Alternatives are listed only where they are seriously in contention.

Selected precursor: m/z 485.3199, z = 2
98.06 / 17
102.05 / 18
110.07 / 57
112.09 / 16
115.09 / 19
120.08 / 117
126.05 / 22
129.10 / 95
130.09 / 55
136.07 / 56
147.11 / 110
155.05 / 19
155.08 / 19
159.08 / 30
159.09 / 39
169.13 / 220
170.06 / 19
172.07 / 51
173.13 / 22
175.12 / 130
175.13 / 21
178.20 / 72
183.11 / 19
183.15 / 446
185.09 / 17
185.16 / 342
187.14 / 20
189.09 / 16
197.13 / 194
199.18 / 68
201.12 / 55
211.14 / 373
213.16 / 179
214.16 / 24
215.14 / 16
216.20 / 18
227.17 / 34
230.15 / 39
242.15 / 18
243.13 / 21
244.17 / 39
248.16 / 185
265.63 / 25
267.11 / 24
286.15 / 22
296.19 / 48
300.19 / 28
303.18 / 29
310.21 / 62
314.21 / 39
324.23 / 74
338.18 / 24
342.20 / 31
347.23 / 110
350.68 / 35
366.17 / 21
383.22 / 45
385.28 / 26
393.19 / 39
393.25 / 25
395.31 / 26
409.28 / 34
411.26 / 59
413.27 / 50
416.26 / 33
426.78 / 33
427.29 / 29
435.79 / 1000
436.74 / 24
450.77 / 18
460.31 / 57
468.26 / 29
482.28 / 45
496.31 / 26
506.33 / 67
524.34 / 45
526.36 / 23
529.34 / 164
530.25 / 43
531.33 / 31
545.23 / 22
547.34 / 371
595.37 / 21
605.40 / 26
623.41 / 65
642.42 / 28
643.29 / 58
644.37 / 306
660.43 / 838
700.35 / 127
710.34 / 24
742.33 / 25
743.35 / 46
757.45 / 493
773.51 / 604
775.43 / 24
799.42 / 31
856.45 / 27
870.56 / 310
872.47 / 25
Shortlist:
* VPLISIVTK - 99%
Modified residues: none
Calculated mass: 968.6270 Da
Mass error: -1.8 ppm
Share of listed intensity explained: 67%
Protein: Cytochrome P450 2U1 (CYP2U1, Q7Z449)
Position in protein: 153-161
Protein's organism: Homo sapiens
Measured neutral mass: 968.625 Da
Ions assigned:
435.79 → y8++
660.43 → y6
773.51 → y7
183.15 → int(PL-CO)
211.14 → int(PL)
547.34 → y5
185.16 → int(IV-CO)
870.56 → y8
169.13 → a2
197.13 → b2
248.16 → y2
213.16 → int(IV)
147.11 → y1
347.23 → y3
129.10 → y1-H2O
324.23 → int(PLI)
199.18 → int(LI-CO)
623.41 → b6
310.21 → b3
411.26 → int(PLIS)
460.31 → y4
201.12 → int(IS)
130.09 → y1-NH3
413.27 → int(ISIV)
296.19 → int(LIS-H2O)
524.34 → int(PLISI)
314.21 → int(LIS)
230.15 → y2-H2O
227.17 → int(LI)
426.78 → y8-H2O++
427.29 → int(LISI)
300.19 → int(SIV)
642.42 → y6-H2O
605.40 → b6-H2O
173.13 → int(IS-CO)
183.11 → int(IS-H2O)

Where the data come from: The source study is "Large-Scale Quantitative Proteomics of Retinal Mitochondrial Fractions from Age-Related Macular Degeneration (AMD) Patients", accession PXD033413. Organism: Homo sapiens. Sample details: material: retinal pigment epithelium, organelle-enriched fraction; clinical group: no AMD (Minnesota Grading System stage 1). The proteins had been digested by trypsin. What were the spectra measured on? Orbitrap Fusion Lumos.